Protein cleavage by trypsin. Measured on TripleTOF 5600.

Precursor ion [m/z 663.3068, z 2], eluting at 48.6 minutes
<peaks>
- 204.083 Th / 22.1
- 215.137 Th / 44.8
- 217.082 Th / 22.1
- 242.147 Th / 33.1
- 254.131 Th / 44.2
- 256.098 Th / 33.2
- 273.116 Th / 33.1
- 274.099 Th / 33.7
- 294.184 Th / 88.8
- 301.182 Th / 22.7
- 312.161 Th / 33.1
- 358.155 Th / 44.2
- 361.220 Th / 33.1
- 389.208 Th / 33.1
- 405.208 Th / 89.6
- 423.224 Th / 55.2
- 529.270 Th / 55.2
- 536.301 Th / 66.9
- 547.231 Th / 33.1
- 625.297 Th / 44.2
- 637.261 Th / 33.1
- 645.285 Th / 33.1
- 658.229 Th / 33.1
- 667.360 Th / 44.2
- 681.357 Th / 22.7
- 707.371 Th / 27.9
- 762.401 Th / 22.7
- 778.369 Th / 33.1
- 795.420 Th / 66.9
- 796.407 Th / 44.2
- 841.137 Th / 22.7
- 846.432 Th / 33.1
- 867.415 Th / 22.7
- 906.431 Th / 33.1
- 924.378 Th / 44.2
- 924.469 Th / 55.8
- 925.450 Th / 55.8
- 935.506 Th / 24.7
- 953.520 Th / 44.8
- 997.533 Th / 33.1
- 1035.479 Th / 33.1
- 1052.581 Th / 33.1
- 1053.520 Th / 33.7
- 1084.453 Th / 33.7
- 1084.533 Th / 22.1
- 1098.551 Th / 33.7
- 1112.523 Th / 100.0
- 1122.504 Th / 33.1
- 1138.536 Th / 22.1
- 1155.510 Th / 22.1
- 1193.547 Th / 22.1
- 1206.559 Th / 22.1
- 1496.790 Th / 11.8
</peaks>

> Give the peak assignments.
b3 (274.099), y2 (294.184), y6-H2O 2+ (389.208), y3-H2O (405.208), y3 (423.224), y4 (536.301), y5 (667.360), y6-NH3 (778.369), y6 (795.420), y7-H2O (906.431), y8-NH3 (1035.479), y10-NH3 (1193.547)

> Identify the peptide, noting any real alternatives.
DGTQEQMLEFK
Probability: 99%
Competing matches: none in contention

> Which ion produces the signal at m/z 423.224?
Peak m/z 423.224 -> y3: the last 3 residues (EFK), charge 1+.

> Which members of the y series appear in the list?
y2, y3, y4, y5 and y6.

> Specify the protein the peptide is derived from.
Monocarboxylate transporter 10 (slc16a10, A0A8C7VGZ7), residues 482 to 492 (shared; other genes: 1).